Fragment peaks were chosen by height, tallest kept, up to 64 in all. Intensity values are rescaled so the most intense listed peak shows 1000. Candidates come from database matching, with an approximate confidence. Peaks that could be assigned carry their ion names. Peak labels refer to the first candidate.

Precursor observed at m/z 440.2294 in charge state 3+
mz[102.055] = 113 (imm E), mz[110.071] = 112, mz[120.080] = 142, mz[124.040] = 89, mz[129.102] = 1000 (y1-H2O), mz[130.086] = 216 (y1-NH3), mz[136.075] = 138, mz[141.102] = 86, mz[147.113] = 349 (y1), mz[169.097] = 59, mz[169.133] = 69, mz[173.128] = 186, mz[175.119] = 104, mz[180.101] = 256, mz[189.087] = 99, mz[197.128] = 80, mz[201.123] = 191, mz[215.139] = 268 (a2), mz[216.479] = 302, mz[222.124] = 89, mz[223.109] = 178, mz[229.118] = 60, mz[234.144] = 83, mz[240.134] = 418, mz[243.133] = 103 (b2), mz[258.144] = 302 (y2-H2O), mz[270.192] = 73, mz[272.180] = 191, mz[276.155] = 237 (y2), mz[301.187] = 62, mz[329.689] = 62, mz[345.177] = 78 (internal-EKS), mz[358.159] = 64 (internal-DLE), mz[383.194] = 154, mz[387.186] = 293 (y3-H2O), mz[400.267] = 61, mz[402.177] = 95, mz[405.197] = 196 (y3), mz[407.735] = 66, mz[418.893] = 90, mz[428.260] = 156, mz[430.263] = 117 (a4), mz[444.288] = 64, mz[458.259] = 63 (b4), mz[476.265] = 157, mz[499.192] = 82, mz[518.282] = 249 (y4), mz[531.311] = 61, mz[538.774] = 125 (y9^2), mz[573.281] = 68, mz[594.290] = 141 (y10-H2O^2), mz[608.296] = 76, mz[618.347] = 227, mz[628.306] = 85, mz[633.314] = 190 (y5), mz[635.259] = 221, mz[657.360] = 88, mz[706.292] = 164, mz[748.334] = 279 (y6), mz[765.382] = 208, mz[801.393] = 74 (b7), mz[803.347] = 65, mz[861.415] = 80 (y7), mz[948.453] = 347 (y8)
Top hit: LEKSIDDLEEK (prob. 0.99)
Molecular formula: C56H95N13O23 | Error: -0.0 ppm | Explained intensity: 48% | Bond coverage: 9 of 10 | Observed mass: 1317.666 Da | Order taken from the database: L1-E2

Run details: The biological source of the sample is Mus musculus. Experimental condition: strain: NRAS-mutated mouse melanoma cells; material: cultured melanoma cells; medium: HAM F-12 with 10% fetal bovine serum; extract: anti-ARAF immunoprecipitation, on-bead tryptic digest. For digestion, trypsin was used. The spectra come from Q Exactive HF-X, and fragmentation was by HCD.